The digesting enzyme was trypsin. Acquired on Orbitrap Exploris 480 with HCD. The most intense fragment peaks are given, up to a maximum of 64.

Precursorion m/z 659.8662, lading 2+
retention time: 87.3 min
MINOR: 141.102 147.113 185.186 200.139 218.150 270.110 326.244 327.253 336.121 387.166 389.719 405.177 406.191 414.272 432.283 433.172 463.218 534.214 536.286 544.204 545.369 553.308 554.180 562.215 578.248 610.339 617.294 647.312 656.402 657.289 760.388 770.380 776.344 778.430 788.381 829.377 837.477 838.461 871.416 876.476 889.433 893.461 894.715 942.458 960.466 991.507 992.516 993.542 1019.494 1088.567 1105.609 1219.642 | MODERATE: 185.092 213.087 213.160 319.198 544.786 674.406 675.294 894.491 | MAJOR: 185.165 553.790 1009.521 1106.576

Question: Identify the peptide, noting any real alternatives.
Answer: VLPDGYELLTAK [0.99]

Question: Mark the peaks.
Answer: 147.113 = y1 +K; 218.150 = y2 +A; 319.198 = y3 +T; 432.283 = y4 +L; 545.369 = y5 +L; 674.406 = y6 +E; 837.477 = y7 +Y; 894.491 = y8 +G; 1009.521 = y9 +D; 1106.576 = y10 +P; 553.790 = y10²⁺; 1219.642 = y11 +L; 610.339 = y11²⁺; 213.160 = b2 +VL; 200.139 = y2-H2O; 414.272 = y4-H2O; 656.402 = y6-H2O; 876.476 = y8-H2O; 991.507 = y9-H2O; 1088.567 = y10-H2O; 544.786 = y10-H2O²⁺; 185.165 = a2; 185.092 = int(PD-CO); 213.087 = int(PD); 270.110 = int(PDG); 336.121 = int(DGY); 433.172 = int(PDGY); 463.218 = int(GYEL); 562.215 = int(PDGYE); 675.294 = int(PDGYEL)